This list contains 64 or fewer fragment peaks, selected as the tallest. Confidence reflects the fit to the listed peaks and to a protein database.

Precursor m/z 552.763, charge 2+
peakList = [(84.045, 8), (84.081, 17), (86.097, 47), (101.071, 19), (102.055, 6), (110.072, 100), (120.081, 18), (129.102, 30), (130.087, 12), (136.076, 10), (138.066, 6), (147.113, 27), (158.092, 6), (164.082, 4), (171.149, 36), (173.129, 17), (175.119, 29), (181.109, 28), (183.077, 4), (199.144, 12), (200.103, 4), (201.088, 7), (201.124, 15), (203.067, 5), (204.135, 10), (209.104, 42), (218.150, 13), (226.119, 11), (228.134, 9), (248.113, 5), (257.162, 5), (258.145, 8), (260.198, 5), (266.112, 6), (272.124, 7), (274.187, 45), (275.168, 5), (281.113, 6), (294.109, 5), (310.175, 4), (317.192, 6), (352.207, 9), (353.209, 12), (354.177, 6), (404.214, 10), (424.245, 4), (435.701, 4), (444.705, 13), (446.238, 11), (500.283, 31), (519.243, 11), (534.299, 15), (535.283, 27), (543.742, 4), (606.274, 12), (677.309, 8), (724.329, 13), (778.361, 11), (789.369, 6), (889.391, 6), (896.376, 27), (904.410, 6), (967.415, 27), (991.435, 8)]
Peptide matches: {"LSDSSDPQQK": 0.99}
Modified residues: none
Theoretical neutral mass: 1103.5095 Da
Intensity explained: 28%
Bond coverage: 6 of 9
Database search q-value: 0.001
Organism: Caenorhabditis elegans
Matched peaks: [(147.113, "y1+"), (275.168, "y2+"), (500.283, "y4+"), (789.369, "y7+"), (904.410, "y8+"), (991.435, "y9+"), (201.124, "b2+"), (129.102, "y1-H2O+"), (130.087, "y1-NH3+"), (257.162, "y2-H2O+"), (258.145, "y2-NH3+"), (173.129, "a2+"), (84.045, "Imm-Q-NH3"), (84.081, "Imm-K-NH3"), (86.097, "Imm-L/I"), (101.071, "Imm-Q")]

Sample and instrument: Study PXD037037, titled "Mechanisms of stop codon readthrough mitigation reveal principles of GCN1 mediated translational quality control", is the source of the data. The study covers Caenorhabditis elegans and Homo sapiens. Proteolysis was carried out with trypsin. MS/MS on Q Exactive HF, fragmentation by HCD.